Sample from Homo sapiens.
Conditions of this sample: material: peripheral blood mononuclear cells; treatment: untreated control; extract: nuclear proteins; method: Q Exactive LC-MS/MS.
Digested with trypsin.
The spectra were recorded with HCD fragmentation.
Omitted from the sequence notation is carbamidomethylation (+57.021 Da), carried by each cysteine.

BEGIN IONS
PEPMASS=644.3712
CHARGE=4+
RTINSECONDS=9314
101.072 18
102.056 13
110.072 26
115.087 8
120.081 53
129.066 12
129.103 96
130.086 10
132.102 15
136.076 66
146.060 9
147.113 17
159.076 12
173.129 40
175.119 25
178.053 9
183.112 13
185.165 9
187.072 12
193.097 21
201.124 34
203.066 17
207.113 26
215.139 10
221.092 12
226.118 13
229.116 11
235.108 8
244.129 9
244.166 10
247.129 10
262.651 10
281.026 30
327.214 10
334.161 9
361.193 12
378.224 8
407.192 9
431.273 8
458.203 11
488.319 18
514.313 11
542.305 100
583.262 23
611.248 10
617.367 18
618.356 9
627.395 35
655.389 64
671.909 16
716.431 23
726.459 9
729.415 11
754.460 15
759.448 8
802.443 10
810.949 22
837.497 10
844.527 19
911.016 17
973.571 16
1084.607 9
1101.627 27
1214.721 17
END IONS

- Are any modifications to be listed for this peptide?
  The answer is no.

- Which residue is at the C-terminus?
  Arginine (R).

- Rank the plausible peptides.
  RAVSQIVTVYDKLQEKVELLSR - secure

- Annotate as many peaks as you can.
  {"101.07": "Q immonium", "102.06": "E immonium", "136.08": "Y immonium", "173.13": "int(VT-CO)", "175.12": "y1", "183.11": "int(VT-H2O)", "201.12": "int(VT)", "244.13": "int(DK)", "262.65": "b5-H2O++", "327.21": "b3", "407.19": "int(YDK)", "488.32": "y4", "514.31": "a5", "542.31": "b5", "617.37": "y5", "627.40": "a6", "655.39": "b6", "671.91": "y11++", "716.43": "y6", "726.46": "a7", "729.42": "y12++", "754.46": "b7", "802.44": "y13-NH3++", "810.95": "y13++", "837.50": "b8-H2O", "844.53": "y7", "911.02": "y15++", "973.57": "y8", "1084.61": "y9-NH3", "1101.63": "y9", "1214.72": "y10"}